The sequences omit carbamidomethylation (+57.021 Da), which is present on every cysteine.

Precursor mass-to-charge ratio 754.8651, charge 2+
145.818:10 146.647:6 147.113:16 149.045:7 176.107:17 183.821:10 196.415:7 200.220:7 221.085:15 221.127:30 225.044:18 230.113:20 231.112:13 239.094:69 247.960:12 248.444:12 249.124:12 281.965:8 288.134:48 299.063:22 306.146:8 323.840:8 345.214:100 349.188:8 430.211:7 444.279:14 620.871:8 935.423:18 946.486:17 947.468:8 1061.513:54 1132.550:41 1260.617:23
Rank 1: FTGAADSETGQVPTK - almost certain, 99%
Mods: none
Elemental formula: C64H101N17O25
Theoretical neutral mass: 1507.7155 Da
Precursor error: +0.1 ppm
Share of listed intensity explained: 60%
Bonds covered: 8 of 14
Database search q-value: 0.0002
Order taken from the database: F1-T2, S7-Q11, P13-T14
Marked peaks: y3 (345.214), y10 (1061.513), b3-H2O (288.134), y11 (1132.550), a2 (221.127), y13 (1260.617), internal-TGA (230.113), y9 (946.486), y1 (147.113), y4 (444.279), b2-H2O (231.112), b2 (249.124), b3 (306.146), b5-H2O (430.211)

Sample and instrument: Sample organism: Caenorhabditis elegans. Experimental condition: material: whole worm lysate, RNA bait pulldown; time: gravid adult; medium: NGM plates with E. coli HB101. Enzyme: trypsin. Instrument of acquisition: Q Exactive. Processing: isotope clusters collapsed and converted to charge 1; other peaks left as measured.